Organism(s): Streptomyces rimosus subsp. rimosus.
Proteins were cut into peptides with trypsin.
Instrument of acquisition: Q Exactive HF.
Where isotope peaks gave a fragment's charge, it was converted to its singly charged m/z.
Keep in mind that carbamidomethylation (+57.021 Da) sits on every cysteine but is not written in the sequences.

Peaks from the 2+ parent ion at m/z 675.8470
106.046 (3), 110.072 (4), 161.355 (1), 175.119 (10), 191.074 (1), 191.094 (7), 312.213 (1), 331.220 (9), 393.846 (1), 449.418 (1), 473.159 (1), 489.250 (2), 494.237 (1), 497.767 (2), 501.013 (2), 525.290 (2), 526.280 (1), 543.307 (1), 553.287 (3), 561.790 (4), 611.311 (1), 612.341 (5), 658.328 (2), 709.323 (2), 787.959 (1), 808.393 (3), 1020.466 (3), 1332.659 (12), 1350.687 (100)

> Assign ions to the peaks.
175.12  y(1) +R
331.22  y(2) +R
543.31  y(4) +PD
497.77  y(9)++
561.79  y(10)++ +Q
494.24  b(4)
709.32  b(7) +GSA
808.39  b(8) +V
1020.47  b(10) +PD
525.29  y(4)-H2O
526.28  y(4)-NH3
489.25  y(9)-NH3++
553.29  y(10)-NH3++
1350.69  precursor
110.07  H immonium

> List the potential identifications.
  VEQHGSAVPDRR | 0.99

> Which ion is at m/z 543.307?
The m/z 543.307 peak is y(4), meaning the last 4 residues (PDRR), charge 1+.

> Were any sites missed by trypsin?
Total missed: 1 (after R11).

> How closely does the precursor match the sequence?
Error in ppm: -0.4 (calculated m/z 675.8473).

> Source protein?
Oxidoreductase (SRIMR7_34870, A0ABY3ZB45), residues 131 to 142.